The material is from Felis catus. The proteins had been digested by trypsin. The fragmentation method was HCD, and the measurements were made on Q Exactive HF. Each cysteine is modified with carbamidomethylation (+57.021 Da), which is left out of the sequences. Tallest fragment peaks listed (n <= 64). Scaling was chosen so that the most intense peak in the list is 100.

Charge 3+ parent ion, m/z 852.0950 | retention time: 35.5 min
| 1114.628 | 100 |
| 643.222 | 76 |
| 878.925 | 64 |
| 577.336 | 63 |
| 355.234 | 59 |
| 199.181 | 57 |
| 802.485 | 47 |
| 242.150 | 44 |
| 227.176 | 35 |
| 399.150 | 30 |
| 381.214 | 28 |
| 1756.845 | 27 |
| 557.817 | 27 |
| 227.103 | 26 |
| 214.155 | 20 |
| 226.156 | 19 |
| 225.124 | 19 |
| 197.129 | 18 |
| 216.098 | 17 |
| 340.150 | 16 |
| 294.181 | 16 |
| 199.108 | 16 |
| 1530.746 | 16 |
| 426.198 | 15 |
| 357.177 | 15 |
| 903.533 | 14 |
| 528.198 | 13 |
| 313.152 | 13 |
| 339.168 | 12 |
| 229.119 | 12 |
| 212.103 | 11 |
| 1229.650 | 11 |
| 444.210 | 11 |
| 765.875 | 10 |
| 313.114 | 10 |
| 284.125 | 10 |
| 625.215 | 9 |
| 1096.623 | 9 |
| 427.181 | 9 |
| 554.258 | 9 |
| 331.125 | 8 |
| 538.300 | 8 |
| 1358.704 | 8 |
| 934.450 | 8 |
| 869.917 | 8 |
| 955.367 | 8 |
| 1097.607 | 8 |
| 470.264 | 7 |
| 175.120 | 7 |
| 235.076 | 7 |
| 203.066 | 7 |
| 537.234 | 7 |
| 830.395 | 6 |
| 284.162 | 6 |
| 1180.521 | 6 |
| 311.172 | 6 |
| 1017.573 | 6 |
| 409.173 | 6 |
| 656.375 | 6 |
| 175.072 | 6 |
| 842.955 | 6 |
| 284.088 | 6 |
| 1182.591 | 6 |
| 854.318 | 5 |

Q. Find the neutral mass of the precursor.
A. 2553.263 Da, obtained as 3 × (m/z − 1.00728).

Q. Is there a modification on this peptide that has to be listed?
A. No, there is none to report.

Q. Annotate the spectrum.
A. 294.181 y_2 +FK, 381.214 y_3 +S, 577.336 y_5 +PV, 802.485 y_7 +PK, 903.533 y_8 +T, 1017.573 y_9 +N, 1114.628 y_10 +P, 557.817 y_10++, 1229.650 y_11 +D, 1358.704 y_12 +E, 1530.746 y_14 +GD, 765.875 y_14++, 830.395 y_15++ +E, 1756.845 y_16 +P, 878.925 y_16++, 227.176 b_2 +LL, 355.234 b_3 +Q, 1096.623 y_10-H2O, 1097.607 y_10-NH3, 869.917 y_16-H2O++, 934.450 y_17-NH3++, 199.181 a_2, 175.072 int(DS-CO), 197.129 int(PV), 199.108 int(TP), 203.066 int(DS), 212.103 int(PN), 214.155 int(LQ-CO), 216.098 int(SQ), 226.156 int(PK), 227.103 int(PE), 229.119 int(LD), 242.150 int(LQ), 284.125 int(PEG), 284.162 int(PVS), 313.114 int(DSQ-H2O), 313.152 int(SQP), 331.125 int(DSQ), 357.177 int(QLD), 399.150 int(PEGD), 444.210 int(QLDS), 470.264 int(LQLD), 528.198 int(PEGDE), 538.300 int(PNTPK), 643.222 int(PEGDED), 656.375 int(PKPVSF)

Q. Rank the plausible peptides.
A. LLQLDSQPEGDEDPNTPKPVSFK [firm]

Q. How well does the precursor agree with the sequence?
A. The m/z should be 852.0939 in theory, so the error is +1.3 ppm.

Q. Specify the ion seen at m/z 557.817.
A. The identity of the m/z 557.817 peak is y_10++: the last 10 residues (PNTPKPVSFK), charge 2+.

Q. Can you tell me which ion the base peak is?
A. m/z 1114.628 represents y_10, namely the last 10 residues (PNTPKPVSFK), charge 1+.

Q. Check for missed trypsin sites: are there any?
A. There are none.